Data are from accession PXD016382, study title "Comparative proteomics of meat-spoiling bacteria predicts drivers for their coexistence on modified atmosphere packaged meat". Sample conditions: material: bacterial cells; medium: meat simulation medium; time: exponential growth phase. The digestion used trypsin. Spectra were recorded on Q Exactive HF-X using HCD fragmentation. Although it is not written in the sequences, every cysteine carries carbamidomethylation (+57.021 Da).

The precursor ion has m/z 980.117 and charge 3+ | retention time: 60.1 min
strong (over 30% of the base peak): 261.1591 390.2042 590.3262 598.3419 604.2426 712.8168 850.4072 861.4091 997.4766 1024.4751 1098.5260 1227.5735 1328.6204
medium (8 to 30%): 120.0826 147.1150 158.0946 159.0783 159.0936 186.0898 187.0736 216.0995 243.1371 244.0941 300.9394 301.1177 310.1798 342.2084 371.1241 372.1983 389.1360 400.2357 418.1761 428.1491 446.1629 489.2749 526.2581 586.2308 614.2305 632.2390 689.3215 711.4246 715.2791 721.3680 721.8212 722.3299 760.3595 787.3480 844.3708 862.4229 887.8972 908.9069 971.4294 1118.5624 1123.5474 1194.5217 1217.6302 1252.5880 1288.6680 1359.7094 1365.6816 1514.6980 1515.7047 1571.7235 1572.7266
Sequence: NEGVDTTHNPEFTMLEVYTAYTDYK (prob. 99%)
Chemical formula: C130H188N30O46S
Backbone bonds with an ion: 14 of 24
Order not fixed by the main ion series: N1-E2, V4-E11, F12-T13, T22-D23
Fragment ions: immonium F = 120.0826; y1 = 147.1150; a2 = 216.0995; b2 = 244.0941; b3 = 301.1177; y2 = 310.1798; y4 = 526.2581; y5 = 689.3215; b13-H2O^2 = 712.8168; b13^2 = 721.8212; y6 = 760.3595; b14^2 = 787.3480; y7 = 861.4091; y8 = 1024.4751; y9 = 1123.5474; b11 = 1194.5217; y10 = 1252.5880; y11 = 1365.6816
Probable co-eluting peptide: VLELM[Oxidation]AAVDEYIPTPQR/2 at m/z 981.01, with b3 = 342.2084; y3 = 400.2357; y5 = 598.3419; y6 = 711.4246; y9 = 1118.5624; y10 = 1217.6302; y11 = 1288.6680; y12 = 1359.7094